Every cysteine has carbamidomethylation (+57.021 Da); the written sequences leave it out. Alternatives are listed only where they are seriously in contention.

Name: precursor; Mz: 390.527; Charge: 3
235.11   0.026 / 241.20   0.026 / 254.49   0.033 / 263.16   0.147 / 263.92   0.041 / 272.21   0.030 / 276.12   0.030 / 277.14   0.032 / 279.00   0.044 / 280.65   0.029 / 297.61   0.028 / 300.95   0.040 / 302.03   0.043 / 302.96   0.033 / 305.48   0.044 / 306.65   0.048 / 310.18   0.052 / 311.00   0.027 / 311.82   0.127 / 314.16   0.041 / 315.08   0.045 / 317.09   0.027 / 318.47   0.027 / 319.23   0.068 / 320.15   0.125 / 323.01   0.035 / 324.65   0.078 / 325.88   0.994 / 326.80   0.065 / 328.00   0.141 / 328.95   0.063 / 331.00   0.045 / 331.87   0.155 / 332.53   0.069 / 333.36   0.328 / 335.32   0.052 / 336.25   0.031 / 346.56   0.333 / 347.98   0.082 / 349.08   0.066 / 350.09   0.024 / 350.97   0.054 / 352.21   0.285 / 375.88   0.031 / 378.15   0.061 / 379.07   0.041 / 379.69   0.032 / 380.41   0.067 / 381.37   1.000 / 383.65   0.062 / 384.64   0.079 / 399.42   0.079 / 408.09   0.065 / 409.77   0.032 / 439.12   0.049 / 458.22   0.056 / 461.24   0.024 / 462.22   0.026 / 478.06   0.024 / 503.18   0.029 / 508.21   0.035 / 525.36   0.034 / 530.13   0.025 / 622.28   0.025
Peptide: RHSPS[+79.9663]PRPR
Confidence in the match: 0.70
Alternatives: RHS[+79.9663]PSPRPR (prob. 0.25)
Protein: Serine/arginine repetitive matrix protein 1 (Srrm1, Q52KI8)
Position in protein: 700-708
Protein's organism: Mus musculus
Peak annotations, assuming the first: [(381.37, "b3"), (346.56, "y5^2+"), (263.16, "y4^2+"), (525.36, "y4"), (272.21, "y2")]

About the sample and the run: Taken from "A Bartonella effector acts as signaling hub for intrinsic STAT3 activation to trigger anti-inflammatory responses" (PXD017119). The biological material was derived from Mus musculus. Conditions of this sample: strain: JAWS II; extract: TiO2 phosphopeptide enrichment. The instrument in this experiment was LTQ Orbitrap Elite. Expect fragment mass errors of up to 0.5 m/z.